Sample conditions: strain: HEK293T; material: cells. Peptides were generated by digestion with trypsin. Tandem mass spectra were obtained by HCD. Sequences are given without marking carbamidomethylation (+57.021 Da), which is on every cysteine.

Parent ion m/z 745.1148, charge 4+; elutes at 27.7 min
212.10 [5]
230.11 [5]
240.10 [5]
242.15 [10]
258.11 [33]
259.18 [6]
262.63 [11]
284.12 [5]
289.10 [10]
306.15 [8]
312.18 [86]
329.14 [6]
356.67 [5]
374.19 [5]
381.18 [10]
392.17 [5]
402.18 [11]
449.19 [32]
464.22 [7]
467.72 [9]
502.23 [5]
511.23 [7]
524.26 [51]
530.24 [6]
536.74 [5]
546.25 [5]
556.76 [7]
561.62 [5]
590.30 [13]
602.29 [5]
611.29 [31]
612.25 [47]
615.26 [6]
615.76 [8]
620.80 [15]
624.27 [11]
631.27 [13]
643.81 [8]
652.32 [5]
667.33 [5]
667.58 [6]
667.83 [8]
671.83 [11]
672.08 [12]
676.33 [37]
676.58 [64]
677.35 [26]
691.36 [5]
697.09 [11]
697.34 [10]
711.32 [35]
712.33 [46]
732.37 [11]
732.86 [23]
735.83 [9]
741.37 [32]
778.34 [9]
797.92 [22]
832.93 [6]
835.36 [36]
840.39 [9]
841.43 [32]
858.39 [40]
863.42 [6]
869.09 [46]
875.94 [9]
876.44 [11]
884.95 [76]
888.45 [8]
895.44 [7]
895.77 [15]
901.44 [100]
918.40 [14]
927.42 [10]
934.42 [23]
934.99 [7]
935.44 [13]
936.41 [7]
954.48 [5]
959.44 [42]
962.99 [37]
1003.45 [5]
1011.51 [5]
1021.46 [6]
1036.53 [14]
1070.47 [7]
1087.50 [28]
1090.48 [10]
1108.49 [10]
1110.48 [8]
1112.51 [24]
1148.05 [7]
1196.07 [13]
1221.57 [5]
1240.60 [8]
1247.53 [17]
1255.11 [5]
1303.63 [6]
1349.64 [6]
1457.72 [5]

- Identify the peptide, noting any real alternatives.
  1) SSTPPGESYFGVSSLQLKGQSQTSPDHR, very high

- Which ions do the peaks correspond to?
  312.18: y2
524.26: y4
262.63: y4^2
611.29: y5
306.15: y5^2
712.33: y6
356.67: y6^2
840.39: y7
927.42: y8
464.22: y8^2
1112.51: y10
556.76: y10^2
1240.60: y11
620.80: y11^2
677.35: y12^2
741.37: y13^2
797.92: y14^2
841.43: y15^2
884.95: y16^2
590.30: y16^3
962.99: y18^2
1036.53: y19^2
691.36: y19^3
869.09: y24^3
901.44: y25^3
676.33: y25^4
1110.48: b11
732.37: y13-18^2
732.86: y13-17^2
832.93: y15-17^2
875.94: y16-18^2
876.44: y16-17^2
954.48: y18-17^2
258.11: b3-18
212.10: internal-QT-18
230.11: internal-QT
242.15: internal-LQ
284.12: internal-PGE
381.18: internal-PPGE
631.27: internal-PPGESY
676.58: y25^4 iso1